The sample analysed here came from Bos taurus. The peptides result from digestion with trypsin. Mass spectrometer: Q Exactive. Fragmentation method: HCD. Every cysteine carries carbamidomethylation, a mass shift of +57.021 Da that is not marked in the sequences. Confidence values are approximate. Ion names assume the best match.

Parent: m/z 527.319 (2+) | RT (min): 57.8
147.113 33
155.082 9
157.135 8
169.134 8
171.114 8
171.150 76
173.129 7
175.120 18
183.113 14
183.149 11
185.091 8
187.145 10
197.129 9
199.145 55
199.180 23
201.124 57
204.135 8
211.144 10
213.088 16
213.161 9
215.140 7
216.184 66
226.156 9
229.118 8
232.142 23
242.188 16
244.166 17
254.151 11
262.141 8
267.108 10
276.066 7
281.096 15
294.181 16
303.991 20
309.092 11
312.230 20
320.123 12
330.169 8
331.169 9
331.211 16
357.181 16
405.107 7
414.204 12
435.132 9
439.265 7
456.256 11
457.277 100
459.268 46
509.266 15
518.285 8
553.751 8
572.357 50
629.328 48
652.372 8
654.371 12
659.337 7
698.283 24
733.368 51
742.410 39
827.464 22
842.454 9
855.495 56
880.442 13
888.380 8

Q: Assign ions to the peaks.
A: y1 at 147.113 | a2 at 171.150 | b2 at 199.145 | y2 at 204.135 | internal-PGV at 254.151 | b3 at 312.230 | y5 at 457.277 | y7 at 629.328 | y8 at 742.410 | y9 at 855.495

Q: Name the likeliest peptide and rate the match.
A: {"VVLLGDPGVGK": "very high, 99%"}

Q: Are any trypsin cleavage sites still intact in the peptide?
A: No.

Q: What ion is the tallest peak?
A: The ion y5 gives the peak at m/z 457.277; it corresponds to the last 5 residues (PGVGK), charge 1+.